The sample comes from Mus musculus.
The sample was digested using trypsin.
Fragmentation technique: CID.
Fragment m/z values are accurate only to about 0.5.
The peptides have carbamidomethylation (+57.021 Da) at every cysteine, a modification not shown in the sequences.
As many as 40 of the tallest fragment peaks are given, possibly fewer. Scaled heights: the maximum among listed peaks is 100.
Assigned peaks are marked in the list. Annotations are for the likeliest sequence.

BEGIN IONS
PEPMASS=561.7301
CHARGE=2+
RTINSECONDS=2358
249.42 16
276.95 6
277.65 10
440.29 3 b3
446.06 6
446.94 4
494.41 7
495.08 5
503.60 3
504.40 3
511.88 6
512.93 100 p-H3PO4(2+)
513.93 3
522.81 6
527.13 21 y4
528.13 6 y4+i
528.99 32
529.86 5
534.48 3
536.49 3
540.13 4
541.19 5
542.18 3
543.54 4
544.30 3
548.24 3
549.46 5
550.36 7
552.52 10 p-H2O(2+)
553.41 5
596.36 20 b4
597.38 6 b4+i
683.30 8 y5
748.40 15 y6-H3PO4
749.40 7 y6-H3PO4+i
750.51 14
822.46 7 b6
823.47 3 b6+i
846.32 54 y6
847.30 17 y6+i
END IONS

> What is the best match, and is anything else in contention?
YLYRPES[Phospho]D 0.99

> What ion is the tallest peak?
The peak at m/z 512.93 is the ion p-H3PO4(2+), which here means the whole peptide after loss of phosphoric acid.

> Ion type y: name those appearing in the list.
y4, y5 and y6.

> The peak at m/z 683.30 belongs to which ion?
Ion y5 is the peak at m/z 683.30: the last 5 residues (RPESD), charge 1+.

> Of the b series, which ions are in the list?
b3, b4 and b6.